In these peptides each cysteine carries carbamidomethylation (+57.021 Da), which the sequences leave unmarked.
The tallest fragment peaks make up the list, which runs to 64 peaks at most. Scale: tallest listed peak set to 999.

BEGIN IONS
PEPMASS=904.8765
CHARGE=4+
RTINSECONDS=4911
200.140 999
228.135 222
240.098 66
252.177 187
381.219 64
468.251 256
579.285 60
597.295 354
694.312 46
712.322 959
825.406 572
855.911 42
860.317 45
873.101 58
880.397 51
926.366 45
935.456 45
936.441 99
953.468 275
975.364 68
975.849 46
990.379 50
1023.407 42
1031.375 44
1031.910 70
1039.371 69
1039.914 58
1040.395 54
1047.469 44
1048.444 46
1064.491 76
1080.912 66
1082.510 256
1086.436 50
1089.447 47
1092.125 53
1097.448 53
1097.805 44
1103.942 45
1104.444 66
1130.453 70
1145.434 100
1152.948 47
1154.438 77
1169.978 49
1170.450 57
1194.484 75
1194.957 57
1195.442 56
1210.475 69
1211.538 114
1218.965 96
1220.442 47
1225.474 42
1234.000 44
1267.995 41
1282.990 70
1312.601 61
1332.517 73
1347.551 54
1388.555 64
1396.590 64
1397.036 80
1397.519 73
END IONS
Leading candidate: NIDDAS[Phospho]QMDLFHR[Label:13C(6)]DSDDDQTEEQLDESEAR[Label:13C(6)] [weak, 55%] or NIDDASQMDLFHR[Label:13C(6)]DS[Phospho]DDDQTEEQLDESEAR[Label:13C(6)] [very weak, 30%]
The site of the modification is ambiguous.
From protein: Claspin (CLSPN, Q9HAW4) | Species: Homo sapiens
Annotated peaks (first sequence):
- 252.18: y2
- 381.22: y3
- 468.25: y4
- 597.30: y5
- 712.32: y6
- 825.41: y7
- 953.47: y8
- 1082.51: y9
- 1211.54: y10
- 1312.60: y11
- 1092.13: y27^3+
- 1130.45: y28^3+
- 228.14: b2
- 1152.95: b19^2+
- 1268.00: b21^2+
- 1332.52: b22^2+
- 579.29: y5-H2O
- 694.31: y6-H2O
- 935.46: y8-H2O
- 936.44: y8-NH3
- 1064.49: y9-H2O
- 1194.96: b20-NH3^2+
- 1347.55: b23-H3PO4^2+
- 200.14: a2

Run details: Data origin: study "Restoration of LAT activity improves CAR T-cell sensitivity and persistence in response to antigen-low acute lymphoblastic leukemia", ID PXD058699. The sample material stems from Homo sapiens. Digestion: trypsin. Recorded with HCD fragmentation (instrument: Q Exactive HF-X).